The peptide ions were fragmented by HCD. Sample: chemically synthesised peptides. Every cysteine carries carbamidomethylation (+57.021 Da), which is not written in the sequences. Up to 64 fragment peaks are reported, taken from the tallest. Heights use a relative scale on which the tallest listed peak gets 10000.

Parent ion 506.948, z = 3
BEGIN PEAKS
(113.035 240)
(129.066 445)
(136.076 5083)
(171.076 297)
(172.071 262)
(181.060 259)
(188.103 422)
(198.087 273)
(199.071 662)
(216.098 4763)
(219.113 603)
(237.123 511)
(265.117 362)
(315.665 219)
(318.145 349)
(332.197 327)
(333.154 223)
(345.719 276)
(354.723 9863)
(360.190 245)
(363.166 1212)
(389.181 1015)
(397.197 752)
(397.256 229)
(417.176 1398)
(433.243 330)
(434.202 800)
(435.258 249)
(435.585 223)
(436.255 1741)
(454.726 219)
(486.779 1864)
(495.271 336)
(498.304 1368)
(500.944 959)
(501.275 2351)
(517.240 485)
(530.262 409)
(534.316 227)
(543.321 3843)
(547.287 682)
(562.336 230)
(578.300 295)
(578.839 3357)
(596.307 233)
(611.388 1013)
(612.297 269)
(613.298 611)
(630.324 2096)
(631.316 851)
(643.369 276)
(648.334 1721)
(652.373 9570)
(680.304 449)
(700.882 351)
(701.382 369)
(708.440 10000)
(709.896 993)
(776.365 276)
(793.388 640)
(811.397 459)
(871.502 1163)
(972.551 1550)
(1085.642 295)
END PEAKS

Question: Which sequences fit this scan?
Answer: TNFAITYPITHLK
Posterior probability: 99%

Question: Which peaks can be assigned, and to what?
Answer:
y(6): 708.440
y(6) 2+: 354.723
y(11) 2+: 652.373
imm. Y: 136.076
b(2): 216.098
y(9) 2+: 543.321
y(10) 2+: 578.839
prec-NH3 3+: 501.275
b(11) 2+: 630.324
y(8) 2+: 486.779
y(7) 2+: 436.255
b(6): 648.334
y(8): 972.551
b(4)-NH3: 417.176
y(4): 498.304
b(3): 363.166
y(7): 871.502
y(5): 611.388
prec-H2O 3+: 500.944
b(4): 434.202
b(5): 547.287
b(2)-NH3: 199.071
b(7)-H2O: 793.388
internal-FA: 219.113
internal-TY-CO: 237.123
b(7): 811.397
a(2): 188.103
b(5)-NH3: 530.262
y(12)-NH3 2+ isotope: 701.382
internal-TY: 265.117
y(12)-NH3 2+: 700.882
internal-FAIT: 433.243
internal-FAI: 332.197
y(9): 1085.642
y(11)-H2O 2+: 643.369
y(6)-H2O 2+: 345.719
b(2)-H2O: 198.087
internal-PITHL: 562.336
y(3): 397.256
y(9)-H2O 2+: 534.316
internal-NFA: 333.154

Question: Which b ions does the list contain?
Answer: b2, b3, b4, b5, b6, b7 and b11.

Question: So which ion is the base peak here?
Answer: Ion y(6) is the peak at m/z 708.440: the last 6 residues (PITHLK), charge 1+.

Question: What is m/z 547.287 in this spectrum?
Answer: m/z 547.287 is b(5): the first 5 residues (TNFAI), charge 1+.